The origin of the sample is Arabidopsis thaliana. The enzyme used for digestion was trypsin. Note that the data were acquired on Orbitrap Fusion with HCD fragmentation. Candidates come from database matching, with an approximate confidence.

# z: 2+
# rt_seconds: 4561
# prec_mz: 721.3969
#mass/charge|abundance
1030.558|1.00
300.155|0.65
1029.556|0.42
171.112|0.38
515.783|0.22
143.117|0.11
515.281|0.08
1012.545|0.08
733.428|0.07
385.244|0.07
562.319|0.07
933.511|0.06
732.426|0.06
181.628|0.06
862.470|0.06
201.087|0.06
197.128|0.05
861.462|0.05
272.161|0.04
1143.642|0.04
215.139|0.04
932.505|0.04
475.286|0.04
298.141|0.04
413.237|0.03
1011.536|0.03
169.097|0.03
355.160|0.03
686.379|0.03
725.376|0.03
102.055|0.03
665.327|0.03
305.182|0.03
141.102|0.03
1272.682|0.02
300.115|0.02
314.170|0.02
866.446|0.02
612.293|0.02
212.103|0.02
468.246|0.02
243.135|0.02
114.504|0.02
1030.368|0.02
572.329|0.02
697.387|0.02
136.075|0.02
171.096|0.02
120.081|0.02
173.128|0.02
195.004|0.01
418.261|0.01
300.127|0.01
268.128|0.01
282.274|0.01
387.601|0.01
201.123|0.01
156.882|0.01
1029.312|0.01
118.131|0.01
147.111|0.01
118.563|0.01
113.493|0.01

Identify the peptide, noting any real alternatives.
VAEIPAEGLSGLGTK (high)

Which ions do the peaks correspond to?
102.055 imm(E); 141.102 int. PA-CO; 143.117 a2; 147.111 y1; 169.097 int. PA; 171.112 b2; 173.128 int. LS-CO; 201.087 int. AE; 201.123 int. LS; 215.139 int. EI-CO; 243.135 int. EI; 272.161 a3; 298.141 int. PAE; 300.155 b3; 305.182 y3; 314.170 int. AEI; 355.160 int. PAEG; 385.244 a4; 413.237 b4; 418.261 y4; 468.246 int. PAEGL; 475.286 y5; 515.281 y11 2+; 562.319 y6; 732.426 y8; 861.462 y9; 862.470 b9-H2O; 932.505 y10; 1011.536 y11-H2O; 1029.556 y11

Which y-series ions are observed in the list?
y1, y3, y4, y5, y6, y8, y9, y10 and y11.

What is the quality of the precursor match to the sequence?
The calculated m/z equals 721.3985; accordingly, the error equals -2.2 ppm.

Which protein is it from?
Large ribosomal subunit protein eL31z (RPL31A, Q9SLL7), residues 99 to 113 (not unique: other genes encoding it, 5).

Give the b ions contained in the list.
b2, b3 and b4.